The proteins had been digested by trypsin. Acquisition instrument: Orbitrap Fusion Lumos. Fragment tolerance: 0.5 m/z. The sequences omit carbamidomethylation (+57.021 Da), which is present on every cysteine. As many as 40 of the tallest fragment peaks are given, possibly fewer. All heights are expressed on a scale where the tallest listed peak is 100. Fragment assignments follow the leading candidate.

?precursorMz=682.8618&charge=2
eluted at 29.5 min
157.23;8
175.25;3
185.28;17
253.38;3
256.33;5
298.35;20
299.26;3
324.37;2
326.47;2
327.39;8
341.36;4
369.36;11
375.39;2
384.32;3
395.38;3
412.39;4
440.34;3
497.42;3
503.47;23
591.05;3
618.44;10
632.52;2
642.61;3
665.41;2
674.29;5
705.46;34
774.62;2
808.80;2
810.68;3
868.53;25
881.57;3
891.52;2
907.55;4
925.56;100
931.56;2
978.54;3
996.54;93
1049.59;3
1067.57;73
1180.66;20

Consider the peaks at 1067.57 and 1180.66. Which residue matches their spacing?
That is a gap of 113.09, so it matches leucine or isoleucine (L/I) (residue mass 113.08).

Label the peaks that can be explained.
175.25 = y_1 +R; 375.39 = y_3 +TV; 503.47 = y_5 +GA; 618.44 = y_6 +D; 705.46 = y_7 +S; 868.53 = y_8 +Y; 925.56 = y_9 +G; 996.54 = y_10 +A; 1067.57 = y_11 +A; 1180.66 = y_12 +L; 591.05 = y_12 2+; 185.28 = b_2 +AL; 298.35 = b_3 +L; 369.36 = b_4 +A; 440.34 = b_5 +A; 497.42 = b_6 +G; 256.33 = y_2-H2O; 907.55 = y_9-H2O; 978.54 = y_10-H2O; 1049.59 = y_11-H2O; 642.61 = b_7-H2O; 341.36 = a_4; 412.39 = a_5; 632.52 = a_7; 891.52 = a_10

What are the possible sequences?
ALLAAGYSDGATVR [confident, 99%]

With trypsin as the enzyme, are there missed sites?
None.

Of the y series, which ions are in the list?
y1, y3, y5, y6, y7, y8, y9, y10, y11 and y12.

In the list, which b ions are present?
b2, b3, b4, b5 and b6.